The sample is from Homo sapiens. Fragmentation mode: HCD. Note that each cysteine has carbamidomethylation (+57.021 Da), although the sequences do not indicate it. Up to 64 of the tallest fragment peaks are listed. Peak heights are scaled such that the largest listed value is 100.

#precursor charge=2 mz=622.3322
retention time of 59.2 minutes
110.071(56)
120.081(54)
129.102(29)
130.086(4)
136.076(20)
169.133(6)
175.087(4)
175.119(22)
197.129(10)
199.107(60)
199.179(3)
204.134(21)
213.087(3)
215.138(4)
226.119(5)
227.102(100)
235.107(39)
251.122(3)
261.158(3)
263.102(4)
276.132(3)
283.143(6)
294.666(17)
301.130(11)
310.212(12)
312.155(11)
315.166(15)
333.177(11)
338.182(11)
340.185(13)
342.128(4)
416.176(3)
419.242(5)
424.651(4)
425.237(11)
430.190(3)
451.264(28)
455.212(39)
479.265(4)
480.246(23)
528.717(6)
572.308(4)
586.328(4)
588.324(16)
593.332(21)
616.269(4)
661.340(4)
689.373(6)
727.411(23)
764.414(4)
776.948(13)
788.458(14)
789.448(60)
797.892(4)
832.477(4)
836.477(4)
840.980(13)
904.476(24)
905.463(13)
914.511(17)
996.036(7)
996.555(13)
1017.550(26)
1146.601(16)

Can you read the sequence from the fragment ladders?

The precursor ion at m/z 622.3322 carries charge 2+, so its neutral mass is 1242.650 Da.

y ions read from the C-terminal end; the starting point is water plus a proton (19.018):
y2 204.134: +185.116 = a mass that would fit G + K
y3 333.177: +129.043 = maybe E
y4 480.246: +147.069 = F
y5 593.332: +113.086 = L/I
y7 789.448: +196.116 = a mass that would fit P + V
y8 904.476: +115.028 = D
y9 1017.550: +113.074 = L/I
y10 1146.601: +129.051 = E
What is left from the last y ion to MH+: 97.06 = P

b series, N-terminal residue first, counted from a proton (1.007):
b2 227.102: +226.095 = a mass that would fit E + P
b3 340.185: +113.083 = L/I
b4 455.212: +115.027 = D
b? 764.414: +309.202 = a gap, not read here

Sequence with mass gaps: PELD[196.116]LF[129.043][185.116]. L stands for leucine or isoleucine, which have the same mass.

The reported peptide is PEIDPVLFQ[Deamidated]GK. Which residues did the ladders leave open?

PV accounts for the 196.116 gap (calc. 196.121).
Q[Deamidated] accounts for the 129.043 gap (calc. 129.043).
GK accounts for the 185.116 gap (calc. 185.116).
Calculated mass 1242.650 Da; observed 1242.650 Da.

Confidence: 99%
Fragment ions: {"227.102": "b2", "199.107": "a2", "789.448": "y7", "120.081": "F immonium", "455.212": "b4", "129.102": "y1-H2O", "1017.550": "y9", "904.476": "y8", "480.246": "y4", "593.332": "y5", "204.134": "y2", "1146.601": "y10", "315.166": "y3-H2O", "340.185": "b3", "310.212": "int(PVL)", "312.155": "int(DPV)", "333.177": "y3", "425.237": "int(IDPV)", "197.129": "int(PV)", "169.133": "int(PV-CO)", "764.414": "b7", "130.086": "y1-NH3", "213.087": "int(DP)", "261.158": "int(LF)"}